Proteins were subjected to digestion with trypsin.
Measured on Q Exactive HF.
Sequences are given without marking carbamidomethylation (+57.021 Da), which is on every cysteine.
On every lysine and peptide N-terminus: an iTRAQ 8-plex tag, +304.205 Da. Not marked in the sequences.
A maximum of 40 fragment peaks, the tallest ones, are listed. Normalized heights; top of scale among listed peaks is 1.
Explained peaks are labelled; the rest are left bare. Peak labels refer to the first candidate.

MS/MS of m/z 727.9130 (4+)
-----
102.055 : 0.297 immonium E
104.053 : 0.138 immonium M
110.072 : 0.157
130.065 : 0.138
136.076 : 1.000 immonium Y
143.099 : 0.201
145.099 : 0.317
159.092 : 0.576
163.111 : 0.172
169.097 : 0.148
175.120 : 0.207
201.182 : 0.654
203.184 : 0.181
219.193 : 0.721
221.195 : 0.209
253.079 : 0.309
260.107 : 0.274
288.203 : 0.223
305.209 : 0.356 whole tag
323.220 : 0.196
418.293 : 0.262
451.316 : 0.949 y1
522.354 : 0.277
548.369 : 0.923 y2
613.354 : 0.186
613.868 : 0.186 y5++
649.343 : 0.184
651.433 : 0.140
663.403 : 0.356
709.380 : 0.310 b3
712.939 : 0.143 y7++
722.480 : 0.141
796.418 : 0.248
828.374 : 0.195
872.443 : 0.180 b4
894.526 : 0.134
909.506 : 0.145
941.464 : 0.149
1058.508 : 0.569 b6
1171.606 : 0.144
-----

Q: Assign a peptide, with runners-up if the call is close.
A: FEQYGEIVDVVVMKDPK
Match confidence: confident, 99%
Could also be: none

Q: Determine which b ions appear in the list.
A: b3, b4 and b6.